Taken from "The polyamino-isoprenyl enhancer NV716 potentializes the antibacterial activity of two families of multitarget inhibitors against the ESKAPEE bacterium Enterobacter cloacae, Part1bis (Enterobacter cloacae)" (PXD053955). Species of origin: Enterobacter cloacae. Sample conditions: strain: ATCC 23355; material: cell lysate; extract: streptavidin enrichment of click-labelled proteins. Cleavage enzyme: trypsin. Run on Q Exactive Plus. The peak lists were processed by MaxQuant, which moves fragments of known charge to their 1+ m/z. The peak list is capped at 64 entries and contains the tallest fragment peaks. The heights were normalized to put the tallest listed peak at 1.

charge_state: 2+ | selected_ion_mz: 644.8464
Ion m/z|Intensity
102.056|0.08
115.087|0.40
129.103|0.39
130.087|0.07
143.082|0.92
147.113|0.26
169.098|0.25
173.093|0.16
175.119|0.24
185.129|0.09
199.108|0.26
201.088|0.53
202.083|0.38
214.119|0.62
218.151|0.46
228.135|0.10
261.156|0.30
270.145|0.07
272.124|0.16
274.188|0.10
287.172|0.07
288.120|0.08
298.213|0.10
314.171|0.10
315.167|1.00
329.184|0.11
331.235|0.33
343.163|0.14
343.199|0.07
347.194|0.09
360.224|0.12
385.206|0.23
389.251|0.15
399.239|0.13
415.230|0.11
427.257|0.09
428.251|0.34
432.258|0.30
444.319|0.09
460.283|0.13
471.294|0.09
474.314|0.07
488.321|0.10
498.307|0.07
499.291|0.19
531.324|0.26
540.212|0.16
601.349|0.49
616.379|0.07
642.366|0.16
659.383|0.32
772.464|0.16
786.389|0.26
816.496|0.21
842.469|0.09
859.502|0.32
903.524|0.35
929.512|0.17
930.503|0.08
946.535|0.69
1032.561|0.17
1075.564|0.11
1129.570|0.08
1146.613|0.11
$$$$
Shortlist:
* GKTEADAREIAK | 85%
* AELNDTVVDIAK at M+1 | 5%
Formula: C53H93N17O20 | Error: -0.0 ppm | Cleavages seen: 6 of 11 | Protein: Uncharacterized protein (NCTC10005_06756, A0A377M6E0) | Location: 273-284 | Organism: Enterobacter cloacae
Assigned peaks (first sequence):
immonium E 102.06
y1-H2O 129.10
y1-NH3 130.09
y1 147.11
b2-NH3 169.10
y2 218.15
b3-NH3 270.15
b3 287.17
y3 331.24
y4 460.28
y5 616.38